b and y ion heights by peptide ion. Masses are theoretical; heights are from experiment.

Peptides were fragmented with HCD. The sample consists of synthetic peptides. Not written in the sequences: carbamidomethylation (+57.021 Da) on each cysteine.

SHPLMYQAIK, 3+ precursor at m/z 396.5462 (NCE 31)
  (147.113 97) <y1>
  (225.098 100) <b2>
  (260.197 29) <y2>
  (322.151 20) <b3>
  (331.234 45) <y3>
  (435.235 99) <b4>
  (459.293 19) <y4>
  (566.276 41) <b5>
  (622.356 38) <y5>
  (729.339 5) <b6>
  (753.396 6) <y6>

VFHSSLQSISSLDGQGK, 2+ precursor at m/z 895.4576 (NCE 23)
  (147.113 4) <y1>
  (204.134 6) <y2>
  (384.203 31) <b3>
  (389.214 30) <y4>
  (471.235 15) <b4>
  (504.241 7) <y5>
  (558.267 12) <b5>
  (671.351 16) <b6>
  (704.357 5) <y7>
  (772.389 91) <y15++>
  (791.389 35) <y8>
  (799.410 25) <b7>
  (845.923 13) <y16++>
  (886.442 100) <b8>
  (904.473 14) <y9>
  (991.505 25) <y10>
  (999.526 15) <b9>
  (1086.558 7) <b10>
  (1119.564 16) <y11>
  (1232.648 16) <y12>
  (1319.680 16) <y13>
  (1401.701 16) <b13>
  (1406.712 33) <y14>

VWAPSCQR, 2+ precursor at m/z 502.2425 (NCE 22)
  (286.155 62) <b2>
  (324.150 15) <y5++>
  (357.192 31) <b3>
  (359.669 24) <y6++>
  (452.708 12) <y7++>
  (463.208 2) <y3>
  (647.293 100) <y5>
  (718.330 87) <y6>
  (904.409 4) <y7>

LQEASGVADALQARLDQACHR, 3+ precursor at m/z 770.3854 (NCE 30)
  (175.119 15) <y1>
  (242.150 40) <b2>
  (371.193 13) <b3>
  (671.304 12) <y5>
  (685.352 4) <b7>
  (719.870 30) <y12++>
  (777.384 13) <y13++>
  (812.902 39) <y14++>
  (862.436 6) <y15++>
  (890.947 43) <y16++>
  (934.463 61) <y17++>
  (969.982 43) <y18++>
  (1034.503 100) <y19++>

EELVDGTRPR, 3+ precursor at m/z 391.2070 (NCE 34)
  (175.119 6) <y1>
  (214.640 1) <y3++>
  (259.092 3) <b2>
  (265.164 1) <y4++>
  (272.172 12) <y2>
  (293.675 100) <y5++>
  (351.188 41) <y6++>
  (372.177 1) <b3>
  (400.722 54) <y7++>
  (428.273 1) <y3>
  (457.264 29) <y8++>
  (521.786 2) <y9++>
  (586.342 4) <y5>
  (701.369 5) <y6>
  (800.437 1) <y7>

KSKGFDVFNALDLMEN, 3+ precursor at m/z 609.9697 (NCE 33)
  (133.061 100) <y1>
  (216.134 4) <b2>
  (262.103 11) <y2>
  (344.229 2) <b3>
  (393.144 3) <y3>
  (512.267 7) <b9++>
  (547.785 16) <b10++>
  (604.327 7) <b11++>
  (661.841 65) <b12++>
  (663.346 6) <b6>
  (718.383 13) <b13++>
  (762.414 9) <b7>
  (783.903 4) <b14++>
  (848.424 2) <b15++>
  (909.483 4) <b8>
  (1023.526 3) <b9>
  (1094.563 3) <b10>
  (1322.674 3) <b12>

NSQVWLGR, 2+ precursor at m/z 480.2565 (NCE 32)
  (175.119 10) <y1>
  (202.082 17) <b2>
  (232.140 25) <y2>
  (266.156 2) <y4++>
  (315.690 1) <y5++>
  (330.141 26) <b3>
  (345.224 27) <y3>
  (379.719 1) <y6++>
  (429.209 5) <b4>
  (531.304 100) <y4>
  (615.289 1) <b5>
  (630.372 78) <y5>
  (728.373 1) <b6>
  (758.431 31) <y6>
  (785.394 1) <b7>
  (845.463 7) <y7>

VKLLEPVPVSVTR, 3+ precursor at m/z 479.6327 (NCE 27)
  (175.119 2) <y1>
  (228.171 3) <b2>
  (231.637 1) <y4++>
  (276.167 2) <y2>
  (292.194 1) <b5++>
  (329.698 75) <y6++>
  (340.721 35) <b6++>
  (375.235 3) <y3>
  (390.255 2) <b7++>
  (427.758 1) <y8++>
  (438.781 2) <b8++>
  (454.339 2) <b4>
  (462.267 47) <y4>
  (561.336 17) <y5>
  (581.366 6) <b11++>
  (583.381 15) <b5>
  (658.388 100) <y6>
  (669.411 1) <y12++>
  (680.434 16) <b6>
  (757.457 1) <y7>
  (779.503 28) <b7>
  (854.509 1) <y8>
  (975.624 1) <b9>

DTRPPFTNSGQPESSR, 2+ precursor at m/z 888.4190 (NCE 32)
  (175.119 3) <y1>
  (262.151 1) <y2>
  (349.183 4) <y3>
  (373.183 11) <b3>
  (575.278 2) <y5>
  (702.331 13) <y13++>
  (714.357 1) <b6>
  (760.358 1) <y7>
  (780.382 2) <y14++>
  (830.906 100) <y15++>
  (847.390 1) <y8>
  (929.448 1) <b8>
  (961.433 1) <y9>
  (1201.560 4) <b11>
  (1306.602 2) <y12>
  (1403.655 14) <y13>
  (1427.655 2) <b13>
  (1601.719 1) <b15>

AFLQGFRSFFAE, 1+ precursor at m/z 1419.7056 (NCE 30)
  (219.113 27) <b2>
  (332.197 16) <b3>
  (460.255 19) <b4>
  (517.277 24) <b5>
  (820.446 100) <b7>
  (903.436 22) <y7>
  (907.478 33) <b8>
  (960.457 26) <y8>
  (1088.516 16) <y9>
  (1201.600 32) <y10>
  (1201.615 32) <b10>
  (1272.652 97) <b11>